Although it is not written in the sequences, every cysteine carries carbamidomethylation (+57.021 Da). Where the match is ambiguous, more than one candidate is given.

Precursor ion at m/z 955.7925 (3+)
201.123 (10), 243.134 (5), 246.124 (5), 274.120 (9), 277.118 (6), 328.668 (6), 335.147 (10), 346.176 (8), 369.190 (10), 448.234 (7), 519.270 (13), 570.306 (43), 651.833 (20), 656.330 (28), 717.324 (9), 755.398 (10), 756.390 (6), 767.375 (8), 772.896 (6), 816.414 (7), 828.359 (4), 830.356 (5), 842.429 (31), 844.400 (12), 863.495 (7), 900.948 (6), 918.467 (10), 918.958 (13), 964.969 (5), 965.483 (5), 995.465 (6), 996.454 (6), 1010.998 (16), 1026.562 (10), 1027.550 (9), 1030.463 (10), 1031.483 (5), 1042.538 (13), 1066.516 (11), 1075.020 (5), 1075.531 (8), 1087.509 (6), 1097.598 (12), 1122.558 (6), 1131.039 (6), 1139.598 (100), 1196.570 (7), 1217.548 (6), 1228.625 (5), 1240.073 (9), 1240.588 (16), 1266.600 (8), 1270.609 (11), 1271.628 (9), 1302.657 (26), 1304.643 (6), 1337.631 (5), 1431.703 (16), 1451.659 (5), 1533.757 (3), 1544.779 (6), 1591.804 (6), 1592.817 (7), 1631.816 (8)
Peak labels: 335.147 [y(2)]; 448.234 [y(3)]; 519.270 [y(4)]; 656.330 [y(5)]; 328.668 [y(5)^2]; 755.398 [y(6)]; 842.429 [y(7)]; 1042.538 [y(9)]; 1139.598 [y(10)]; 570.306 [y(10)^2]; 1302.657 [y(11)]; 651.833 [y(11)^2]; 1431.703 [y(12)]; 1544.779 [y(13)]; 772.896 [y(13)^2]; 1631.816 [y(14)]; 816.414 [y(14)^2]; 918.467 [y(16)^2]; 1010.998 [y(18)^2]; 1075.020 [y(19)^2]; 1196.570 [y(21)^2]; 1240.073 [y(22)^2]; 201.123 [b(2)]; 717.324 [b(6)]; 1030.463 [b(9)]; 1066.516 [y(19)-17^2]; 1131.039 [y(20)-17^2]; 369.190 [b(3)-18]; 828.359 [b(7)-17]; 243.134 [internal LE]; 246.124 [internal SW-28]; 274.120 [internal SW]; 1075.531 [y(19)^2 isotope]
ID: LSWSNEQGQGFSLEYPSISVHAICR
Certainty: 0.99
Theoretical neutral mass: 2864.3552 Da; Mass error: +0.2 ppm; Backbone bonds with an ion: 18 of 24; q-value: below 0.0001; Source protein: Methylosome subunit pICln (NEMVEDRAFT_v1g240068, A7RR20); Position in protein: 42-66

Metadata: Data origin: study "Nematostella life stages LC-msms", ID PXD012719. This one is from Nematostella vectensis. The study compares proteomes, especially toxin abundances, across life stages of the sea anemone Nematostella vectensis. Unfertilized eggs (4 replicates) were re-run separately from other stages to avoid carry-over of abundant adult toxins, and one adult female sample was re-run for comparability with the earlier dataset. Protein cleavage by trypsin. Acquired on Q Exactive with HCD.